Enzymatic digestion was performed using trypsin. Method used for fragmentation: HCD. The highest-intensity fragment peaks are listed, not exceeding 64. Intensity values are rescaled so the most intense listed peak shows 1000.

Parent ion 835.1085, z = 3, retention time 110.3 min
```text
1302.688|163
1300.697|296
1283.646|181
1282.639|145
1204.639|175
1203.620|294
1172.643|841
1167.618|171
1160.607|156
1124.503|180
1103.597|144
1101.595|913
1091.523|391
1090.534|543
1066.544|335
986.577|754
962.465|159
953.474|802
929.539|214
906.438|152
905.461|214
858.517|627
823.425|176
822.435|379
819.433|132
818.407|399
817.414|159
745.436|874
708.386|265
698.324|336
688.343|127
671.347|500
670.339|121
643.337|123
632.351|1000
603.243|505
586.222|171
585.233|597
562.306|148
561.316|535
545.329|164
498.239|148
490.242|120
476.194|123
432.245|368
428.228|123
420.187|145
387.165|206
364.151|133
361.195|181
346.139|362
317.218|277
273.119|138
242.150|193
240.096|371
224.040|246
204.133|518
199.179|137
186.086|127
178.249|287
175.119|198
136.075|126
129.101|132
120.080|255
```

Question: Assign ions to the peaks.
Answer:
- 120.080: b2-H2O²⁺
- 175.119: y1
- 186.086: int GQ
- 242.150: int QL
- 273.119: int SGQ
- 361.195: y2
- 420.187: int FSGQ
- 561.316: y4
- 632.351: y5
- 671.347: b5
- 745.436: y6
- 818.407: b6
- 858.517: y7
- 905.461: b7
- 929.539: y8
- 962.465: b8
- 986.577: y9
- 1090.534: b9
- 1101.595: y10
- 1172.643: y11
- 1203.620: b10
- 1300.697: y12

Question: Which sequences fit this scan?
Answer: KQDWIFSGQLQAN[Deamidated]GALIASLWR, confident

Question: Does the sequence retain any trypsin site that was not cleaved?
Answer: 1, after K1.

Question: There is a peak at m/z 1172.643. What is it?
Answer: The identity of the m/z 1172.643 peak is y11: the last 11 residues (ANGALIASLWR), charge 1+.

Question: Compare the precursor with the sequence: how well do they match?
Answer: Error in ppm: +0.7 (calculated m/z 835.1079).

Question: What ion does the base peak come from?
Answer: At m/z 632.351 the ion is y5, which denotes the last 5 residues (ASLWR), charge 1+.